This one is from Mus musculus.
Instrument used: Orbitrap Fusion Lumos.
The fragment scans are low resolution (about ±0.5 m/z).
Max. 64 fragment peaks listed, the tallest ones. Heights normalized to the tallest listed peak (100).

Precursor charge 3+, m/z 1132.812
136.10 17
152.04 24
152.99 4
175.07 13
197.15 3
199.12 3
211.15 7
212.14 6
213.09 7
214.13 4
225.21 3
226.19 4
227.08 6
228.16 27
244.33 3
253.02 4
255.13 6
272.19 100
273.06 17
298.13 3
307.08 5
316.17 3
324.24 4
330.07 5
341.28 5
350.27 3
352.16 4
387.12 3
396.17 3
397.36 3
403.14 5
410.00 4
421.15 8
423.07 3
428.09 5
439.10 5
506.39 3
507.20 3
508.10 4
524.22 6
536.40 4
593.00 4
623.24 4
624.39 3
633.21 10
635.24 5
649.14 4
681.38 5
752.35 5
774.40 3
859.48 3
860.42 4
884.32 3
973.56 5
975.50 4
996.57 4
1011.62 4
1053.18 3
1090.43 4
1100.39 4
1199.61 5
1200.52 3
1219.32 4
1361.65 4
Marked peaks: no assignments
Candidate peptides: no reliable match
Observed mass: 3395.414 Da